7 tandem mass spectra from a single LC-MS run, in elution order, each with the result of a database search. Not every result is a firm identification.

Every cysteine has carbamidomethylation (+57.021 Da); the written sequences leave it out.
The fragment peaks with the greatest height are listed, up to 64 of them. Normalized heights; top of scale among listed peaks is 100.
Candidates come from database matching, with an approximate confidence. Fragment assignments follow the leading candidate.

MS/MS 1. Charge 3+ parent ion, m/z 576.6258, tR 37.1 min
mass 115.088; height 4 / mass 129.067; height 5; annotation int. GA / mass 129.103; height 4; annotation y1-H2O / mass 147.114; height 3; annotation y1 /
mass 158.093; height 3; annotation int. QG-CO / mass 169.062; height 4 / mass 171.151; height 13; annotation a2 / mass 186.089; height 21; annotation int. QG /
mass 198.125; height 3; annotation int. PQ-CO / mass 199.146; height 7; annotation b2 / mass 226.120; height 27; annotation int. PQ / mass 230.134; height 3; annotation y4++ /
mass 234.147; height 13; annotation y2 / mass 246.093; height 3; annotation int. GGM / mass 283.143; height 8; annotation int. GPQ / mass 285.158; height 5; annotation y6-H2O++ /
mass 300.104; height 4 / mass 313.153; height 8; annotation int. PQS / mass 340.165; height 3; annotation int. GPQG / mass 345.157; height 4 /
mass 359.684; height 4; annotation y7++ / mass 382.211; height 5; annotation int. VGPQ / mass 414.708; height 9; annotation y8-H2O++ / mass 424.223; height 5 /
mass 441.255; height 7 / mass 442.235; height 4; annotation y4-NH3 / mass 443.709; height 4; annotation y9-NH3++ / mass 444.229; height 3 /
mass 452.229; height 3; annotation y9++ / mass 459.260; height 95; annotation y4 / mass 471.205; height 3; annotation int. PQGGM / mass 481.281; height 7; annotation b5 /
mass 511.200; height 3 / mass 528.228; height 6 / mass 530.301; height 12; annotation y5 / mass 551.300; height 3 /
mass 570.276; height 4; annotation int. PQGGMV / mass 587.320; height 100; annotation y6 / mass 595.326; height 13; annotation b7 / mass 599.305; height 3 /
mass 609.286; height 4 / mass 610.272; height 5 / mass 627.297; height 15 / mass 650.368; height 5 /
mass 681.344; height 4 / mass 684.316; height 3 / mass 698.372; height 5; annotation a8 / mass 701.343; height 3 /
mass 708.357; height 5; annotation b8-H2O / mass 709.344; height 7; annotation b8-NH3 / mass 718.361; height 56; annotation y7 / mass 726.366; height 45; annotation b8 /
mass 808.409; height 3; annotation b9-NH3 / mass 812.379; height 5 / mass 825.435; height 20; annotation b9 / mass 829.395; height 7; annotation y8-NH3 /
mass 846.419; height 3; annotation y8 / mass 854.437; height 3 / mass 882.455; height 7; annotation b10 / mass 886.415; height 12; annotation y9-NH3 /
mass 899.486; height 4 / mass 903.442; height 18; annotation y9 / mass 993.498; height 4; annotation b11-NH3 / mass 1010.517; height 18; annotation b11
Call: VVGPQGGMVGQMGAPQSK
Assignment confidence: 99%
Elemental formula: C72H122N22O23S2; Bonds covered: 12 of 17; Organism: Homo sapiens; Order not fixed by the main ion series: G3-Q5, P15-Q16

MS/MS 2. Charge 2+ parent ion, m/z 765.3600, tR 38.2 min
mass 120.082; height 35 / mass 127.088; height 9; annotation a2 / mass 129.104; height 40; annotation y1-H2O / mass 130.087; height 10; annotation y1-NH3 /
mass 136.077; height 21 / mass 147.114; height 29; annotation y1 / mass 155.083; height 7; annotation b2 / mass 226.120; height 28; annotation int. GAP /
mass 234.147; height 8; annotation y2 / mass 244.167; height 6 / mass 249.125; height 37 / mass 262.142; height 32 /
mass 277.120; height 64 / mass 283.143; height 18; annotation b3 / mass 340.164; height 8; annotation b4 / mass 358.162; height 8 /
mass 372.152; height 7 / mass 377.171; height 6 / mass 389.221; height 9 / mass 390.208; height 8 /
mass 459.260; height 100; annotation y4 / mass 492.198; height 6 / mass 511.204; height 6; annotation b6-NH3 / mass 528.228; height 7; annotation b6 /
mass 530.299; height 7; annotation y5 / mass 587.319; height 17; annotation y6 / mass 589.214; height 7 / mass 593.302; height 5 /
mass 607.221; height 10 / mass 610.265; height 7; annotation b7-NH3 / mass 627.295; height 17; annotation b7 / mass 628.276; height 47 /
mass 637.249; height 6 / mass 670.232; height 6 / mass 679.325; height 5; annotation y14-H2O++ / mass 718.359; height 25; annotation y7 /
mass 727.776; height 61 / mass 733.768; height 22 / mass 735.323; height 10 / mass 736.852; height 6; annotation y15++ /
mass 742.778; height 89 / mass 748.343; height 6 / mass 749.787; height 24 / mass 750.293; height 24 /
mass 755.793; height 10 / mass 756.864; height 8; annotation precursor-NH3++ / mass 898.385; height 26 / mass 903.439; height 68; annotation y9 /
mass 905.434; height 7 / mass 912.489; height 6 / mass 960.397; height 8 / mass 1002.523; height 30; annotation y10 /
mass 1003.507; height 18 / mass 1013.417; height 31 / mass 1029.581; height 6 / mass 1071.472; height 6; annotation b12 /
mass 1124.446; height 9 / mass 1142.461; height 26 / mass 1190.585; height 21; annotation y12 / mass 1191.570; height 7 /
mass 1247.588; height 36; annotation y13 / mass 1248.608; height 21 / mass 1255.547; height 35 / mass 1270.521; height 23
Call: GPQGGMVGQMGAPQSK
Assignment confidence: 90%
Elemental formula: C62H104N20O21S2; Bonds covered: 12 of 15; Organism: Homo sapiens; Order not fixed by the main ion series: G5-M6, G8-Q9, P13-Q14

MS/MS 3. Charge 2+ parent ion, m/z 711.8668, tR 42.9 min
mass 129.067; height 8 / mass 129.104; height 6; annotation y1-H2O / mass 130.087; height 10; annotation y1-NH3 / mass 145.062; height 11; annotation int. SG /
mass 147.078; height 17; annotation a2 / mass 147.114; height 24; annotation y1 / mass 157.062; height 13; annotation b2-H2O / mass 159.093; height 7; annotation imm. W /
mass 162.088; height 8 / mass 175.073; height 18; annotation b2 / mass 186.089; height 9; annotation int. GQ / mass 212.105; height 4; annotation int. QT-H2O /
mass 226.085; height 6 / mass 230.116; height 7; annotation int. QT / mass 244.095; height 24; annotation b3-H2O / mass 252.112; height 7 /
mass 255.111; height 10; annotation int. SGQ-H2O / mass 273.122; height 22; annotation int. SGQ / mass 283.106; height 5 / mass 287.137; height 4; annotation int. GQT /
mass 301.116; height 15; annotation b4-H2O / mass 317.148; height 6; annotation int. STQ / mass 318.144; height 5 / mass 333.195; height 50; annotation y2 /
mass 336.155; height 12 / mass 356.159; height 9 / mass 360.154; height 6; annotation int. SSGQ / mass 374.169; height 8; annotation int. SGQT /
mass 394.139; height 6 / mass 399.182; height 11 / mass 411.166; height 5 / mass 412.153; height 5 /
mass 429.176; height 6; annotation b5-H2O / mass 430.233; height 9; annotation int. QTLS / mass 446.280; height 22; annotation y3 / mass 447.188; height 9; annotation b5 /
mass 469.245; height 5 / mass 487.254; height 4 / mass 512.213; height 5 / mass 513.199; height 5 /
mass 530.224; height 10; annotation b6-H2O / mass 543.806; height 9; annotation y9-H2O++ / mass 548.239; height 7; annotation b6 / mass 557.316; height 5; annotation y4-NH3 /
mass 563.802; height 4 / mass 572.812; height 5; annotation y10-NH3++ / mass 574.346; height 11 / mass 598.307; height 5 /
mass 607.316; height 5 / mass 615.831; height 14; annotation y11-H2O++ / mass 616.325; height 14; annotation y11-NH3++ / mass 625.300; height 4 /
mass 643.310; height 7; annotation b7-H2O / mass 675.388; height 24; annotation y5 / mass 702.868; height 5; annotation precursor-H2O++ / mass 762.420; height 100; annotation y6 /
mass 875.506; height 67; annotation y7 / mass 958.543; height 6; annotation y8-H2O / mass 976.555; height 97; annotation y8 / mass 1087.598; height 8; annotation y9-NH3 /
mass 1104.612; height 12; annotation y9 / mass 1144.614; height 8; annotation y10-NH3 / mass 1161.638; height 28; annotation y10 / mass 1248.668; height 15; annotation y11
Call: SSSGQTLSTQLWK
Assignment confidence: 99%
Elemental formula: C61H99N17O22; Bonds covered: 10 of 12; Organism: Homo sapiens; Order not fixed by the main ion series: T9-Q10

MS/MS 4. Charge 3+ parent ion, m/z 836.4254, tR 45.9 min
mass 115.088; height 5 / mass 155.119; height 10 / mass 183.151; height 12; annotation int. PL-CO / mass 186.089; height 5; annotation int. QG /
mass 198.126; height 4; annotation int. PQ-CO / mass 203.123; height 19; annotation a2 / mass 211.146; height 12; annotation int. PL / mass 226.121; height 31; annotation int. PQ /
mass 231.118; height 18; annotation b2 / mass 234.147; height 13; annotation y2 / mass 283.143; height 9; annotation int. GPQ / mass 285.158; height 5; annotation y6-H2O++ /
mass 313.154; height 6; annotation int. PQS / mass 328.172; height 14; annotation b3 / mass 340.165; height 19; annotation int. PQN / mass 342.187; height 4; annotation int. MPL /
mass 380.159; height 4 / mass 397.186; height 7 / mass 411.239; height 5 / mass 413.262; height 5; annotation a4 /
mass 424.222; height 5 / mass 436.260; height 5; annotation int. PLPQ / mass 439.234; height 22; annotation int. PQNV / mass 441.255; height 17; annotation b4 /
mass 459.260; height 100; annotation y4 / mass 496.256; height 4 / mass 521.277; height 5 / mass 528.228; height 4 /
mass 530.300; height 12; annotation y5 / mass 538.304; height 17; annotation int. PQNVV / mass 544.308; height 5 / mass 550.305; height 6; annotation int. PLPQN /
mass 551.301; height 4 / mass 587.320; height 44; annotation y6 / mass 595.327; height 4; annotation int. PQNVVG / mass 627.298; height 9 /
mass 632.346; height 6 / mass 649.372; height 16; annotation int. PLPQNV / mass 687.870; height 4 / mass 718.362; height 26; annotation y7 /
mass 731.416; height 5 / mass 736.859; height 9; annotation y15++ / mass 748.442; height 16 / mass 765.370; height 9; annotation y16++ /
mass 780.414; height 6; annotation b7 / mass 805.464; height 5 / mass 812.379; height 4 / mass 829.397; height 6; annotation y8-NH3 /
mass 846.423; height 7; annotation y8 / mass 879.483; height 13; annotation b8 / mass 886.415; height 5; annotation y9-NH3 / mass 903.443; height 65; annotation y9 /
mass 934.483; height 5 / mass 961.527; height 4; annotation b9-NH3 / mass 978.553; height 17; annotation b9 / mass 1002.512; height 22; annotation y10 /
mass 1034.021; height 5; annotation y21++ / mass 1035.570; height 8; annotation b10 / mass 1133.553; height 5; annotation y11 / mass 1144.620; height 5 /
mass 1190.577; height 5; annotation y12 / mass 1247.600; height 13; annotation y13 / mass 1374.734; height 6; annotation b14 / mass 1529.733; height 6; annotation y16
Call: VMPLPQNVVGPQGGMVGQMGAPQSK
Assignment confidence: 99%
Elemental formula: C107H179N31O32S3; Bonds covered: 18 of 24; Organism: Homo sapiens; Order not fixed by the main ion series: V1-M2, P5-N7, P11-Q12, P22-Q23, S24-K25

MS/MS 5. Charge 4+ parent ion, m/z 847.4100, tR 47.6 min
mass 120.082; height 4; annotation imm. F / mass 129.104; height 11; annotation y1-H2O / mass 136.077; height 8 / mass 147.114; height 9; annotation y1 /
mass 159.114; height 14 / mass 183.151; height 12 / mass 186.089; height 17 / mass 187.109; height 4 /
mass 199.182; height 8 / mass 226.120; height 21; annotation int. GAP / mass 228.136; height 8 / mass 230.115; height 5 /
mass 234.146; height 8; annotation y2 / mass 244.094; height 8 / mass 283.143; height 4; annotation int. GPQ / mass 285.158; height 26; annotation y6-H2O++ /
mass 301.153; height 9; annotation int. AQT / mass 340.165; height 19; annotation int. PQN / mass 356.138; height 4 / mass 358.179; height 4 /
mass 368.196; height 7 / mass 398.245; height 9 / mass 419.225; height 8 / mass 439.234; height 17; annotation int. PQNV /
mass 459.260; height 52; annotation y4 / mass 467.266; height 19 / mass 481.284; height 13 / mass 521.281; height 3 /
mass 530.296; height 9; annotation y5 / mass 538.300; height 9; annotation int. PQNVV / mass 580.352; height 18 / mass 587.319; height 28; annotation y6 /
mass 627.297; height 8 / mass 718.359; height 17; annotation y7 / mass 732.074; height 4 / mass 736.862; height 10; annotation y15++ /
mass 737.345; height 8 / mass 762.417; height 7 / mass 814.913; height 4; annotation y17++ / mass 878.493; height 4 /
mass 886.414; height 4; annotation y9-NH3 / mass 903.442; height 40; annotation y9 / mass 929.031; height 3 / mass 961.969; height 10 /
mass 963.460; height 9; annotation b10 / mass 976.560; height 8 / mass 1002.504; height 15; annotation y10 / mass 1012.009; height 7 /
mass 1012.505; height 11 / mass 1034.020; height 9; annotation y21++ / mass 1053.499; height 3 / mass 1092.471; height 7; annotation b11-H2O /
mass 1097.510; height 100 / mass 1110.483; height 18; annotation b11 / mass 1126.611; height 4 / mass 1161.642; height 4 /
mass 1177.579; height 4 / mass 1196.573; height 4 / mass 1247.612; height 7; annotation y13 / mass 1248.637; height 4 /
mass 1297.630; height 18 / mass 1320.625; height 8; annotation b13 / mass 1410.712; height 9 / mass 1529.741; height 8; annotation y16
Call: GFMGNAQTGVM(+15.99)PLPQNVVGPQGGMVGQMGAPQSK
Assignment confidence: 75%
Runners-up: GFM(+15.99)GNAQTGVMPLPQNVVGPQGGMVGQMGAPQSK (10%)
Organism: Homo sapiens

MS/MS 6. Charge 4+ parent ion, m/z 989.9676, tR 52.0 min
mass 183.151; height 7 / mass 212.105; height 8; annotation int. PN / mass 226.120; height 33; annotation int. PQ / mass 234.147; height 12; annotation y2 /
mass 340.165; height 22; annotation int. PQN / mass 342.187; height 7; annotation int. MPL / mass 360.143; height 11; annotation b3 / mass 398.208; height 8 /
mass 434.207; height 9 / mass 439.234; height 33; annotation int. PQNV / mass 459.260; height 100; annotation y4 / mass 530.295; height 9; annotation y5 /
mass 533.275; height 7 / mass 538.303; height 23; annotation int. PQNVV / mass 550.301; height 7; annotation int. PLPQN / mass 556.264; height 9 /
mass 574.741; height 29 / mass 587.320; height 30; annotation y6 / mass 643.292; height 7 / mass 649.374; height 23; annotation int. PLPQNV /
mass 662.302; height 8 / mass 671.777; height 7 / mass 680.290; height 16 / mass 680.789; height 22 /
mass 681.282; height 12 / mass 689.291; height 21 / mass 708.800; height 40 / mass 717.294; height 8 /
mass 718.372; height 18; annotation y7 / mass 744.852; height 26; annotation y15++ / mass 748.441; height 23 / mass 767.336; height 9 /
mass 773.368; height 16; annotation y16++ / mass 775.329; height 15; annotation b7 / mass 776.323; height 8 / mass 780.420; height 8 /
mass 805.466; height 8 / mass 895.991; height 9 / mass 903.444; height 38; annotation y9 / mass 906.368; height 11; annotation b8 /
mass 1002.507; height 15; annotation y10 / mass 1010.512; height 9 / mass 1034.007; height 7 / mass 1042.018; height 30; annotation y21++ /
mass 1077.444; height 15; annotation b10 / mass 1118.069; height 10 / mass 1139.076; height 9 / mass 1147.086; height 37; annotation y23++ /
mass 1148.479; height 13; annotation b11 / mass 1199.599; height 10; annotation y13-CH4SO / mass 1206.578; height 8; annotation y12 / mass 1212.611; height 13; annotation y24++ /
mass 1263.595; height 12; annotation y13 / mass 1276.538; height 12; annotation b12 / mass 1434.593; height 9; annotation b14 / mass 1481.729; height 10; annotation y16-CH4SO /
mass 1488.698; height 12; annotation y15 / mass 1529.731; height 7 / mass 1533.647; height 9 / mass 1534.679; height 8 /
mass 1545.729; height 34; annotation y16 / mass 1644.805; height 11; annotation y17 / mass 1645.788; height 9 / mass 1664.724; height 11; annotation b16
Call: MPMPNGFMGNAQTGVMPLPQNVVGPQGGM(+15.99)VGQMGAPQSK
Assignment confidence: 99%
Elemental formula: C167H270N48O51S6; Bonds covered: 22 of 38; Organism: Homo sapiens; Order not fixed by the main ion series: M1-M3, P4-F7, G9-N10, T13-G14, P17-L18, P19-V22, P25-Q26, G28-M29, G31-Q32, P36-Q37, S38-K39

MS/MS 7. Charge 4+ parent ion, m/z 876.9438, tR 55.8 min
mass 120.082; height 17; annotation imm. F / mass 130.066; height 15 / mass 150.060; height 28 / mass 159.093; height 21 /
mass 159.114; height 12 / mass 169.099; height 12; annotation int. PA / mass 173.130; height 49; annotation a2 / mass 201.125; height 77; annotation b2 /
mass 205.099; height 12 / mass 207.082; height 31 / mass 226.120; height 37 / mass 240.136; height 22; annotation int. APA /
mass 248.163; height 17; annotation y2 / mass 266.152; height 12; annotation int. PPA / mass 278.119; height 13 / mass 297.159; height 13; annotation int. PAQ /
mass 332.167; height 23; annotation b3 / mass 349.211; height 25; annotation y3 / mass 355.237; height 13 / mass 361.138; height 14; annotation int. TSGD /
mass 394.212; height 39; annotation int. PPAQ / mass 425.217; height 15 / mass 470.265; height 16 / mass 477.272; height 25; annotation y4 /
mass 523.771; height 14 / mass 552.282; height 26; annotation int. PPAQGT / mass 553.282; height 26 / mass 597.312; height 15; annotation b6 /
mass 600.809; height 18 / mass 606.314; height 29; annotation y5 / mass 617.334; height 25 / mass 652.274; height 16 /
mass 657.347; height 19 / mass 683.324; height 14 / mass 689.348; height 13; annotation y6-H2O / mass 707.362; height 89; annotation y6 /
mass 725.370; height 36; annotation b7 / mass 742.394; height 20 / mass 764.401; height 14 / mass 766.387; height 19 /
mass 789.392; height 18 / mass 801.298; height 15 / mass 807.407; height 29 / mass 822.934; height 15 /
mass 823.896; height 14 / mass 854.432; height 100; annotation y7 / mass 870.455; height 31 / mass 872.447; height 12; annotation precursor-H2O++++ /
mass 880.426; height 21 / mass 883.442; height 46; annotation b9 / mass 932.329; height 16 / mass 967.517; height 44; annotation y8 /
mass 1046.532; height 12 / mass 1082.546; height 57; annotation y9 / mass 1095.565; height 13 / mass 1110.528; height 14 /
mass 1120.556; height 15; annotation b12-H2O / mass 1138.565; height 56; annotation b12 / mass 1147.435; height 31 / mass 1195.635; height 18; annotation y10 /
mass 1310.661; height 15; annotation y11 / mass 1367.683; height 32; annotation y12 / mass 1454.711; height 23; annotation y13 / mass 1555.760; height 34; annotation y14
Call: TVMPPAQGTPSAPAAATLSTVTSGDLDLFTEQTTK
Assignment confidence: 99%
Elemental formula: C151H246N38O55S; Bonds covered: 19 of 34; Organism: Homo sapiens; Order not fixed by the main ion series: T1-V2, P4-A6, G8-T9, P10-A12, P13-V21, T34-K35

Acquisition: The sample was sourced from Homo sapiens. Fragmentation technique: HCD.